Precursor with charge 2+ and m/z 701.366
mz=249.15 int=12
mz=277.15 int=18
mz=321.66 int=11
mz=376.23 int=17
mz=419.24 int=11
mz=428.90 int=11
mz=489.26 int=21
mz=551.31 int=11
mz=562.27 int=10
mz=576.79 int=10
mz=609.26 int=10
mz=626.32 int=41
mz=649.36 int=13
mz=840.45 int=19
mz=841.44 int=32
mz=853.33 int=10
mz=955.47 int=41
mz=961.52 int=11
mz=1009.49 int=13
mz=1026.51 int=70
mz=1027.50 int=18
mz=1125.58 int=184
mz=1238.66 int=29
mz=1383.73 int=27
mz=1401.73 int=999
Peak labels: 489.26 [y3] | 626.32 [y4] | 840.45 [y5] | 955.47 [y6] | 1026.51 [y7] | 1125.58 [y8] | 1238.66 [y9] | 277.15 [b2] | 376.23 [b3] | 1009.49 [y7-NH3] | 1401.73 [prec]
What it could be:
1. YLVADK(hib)HWQR, probability 90%
Modified residues: hydroxyisobutyrylation on K6
Formula: C65H96N18O17
Explained intensity: 88%
Bonds covered: 7 of 9
Protein's organism: Mus musculus
Observed mass: 1400.717 Da
Residues whose order the peaks leave open: W8-R10

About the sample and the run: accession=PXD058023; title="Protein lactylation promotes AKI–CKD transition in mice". Sample from Mus musculus. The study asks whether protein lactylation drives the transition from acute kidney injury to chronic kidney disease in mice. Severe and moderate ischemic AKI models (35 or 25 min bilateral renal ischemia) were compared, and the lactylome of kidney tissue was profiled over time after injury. The sample: material: kidney. Protease for the digest: trypsin. The spectra were recorded on timsTOF Pro. Fragments with a clear isotope pattern were recalculated as singly charged ions.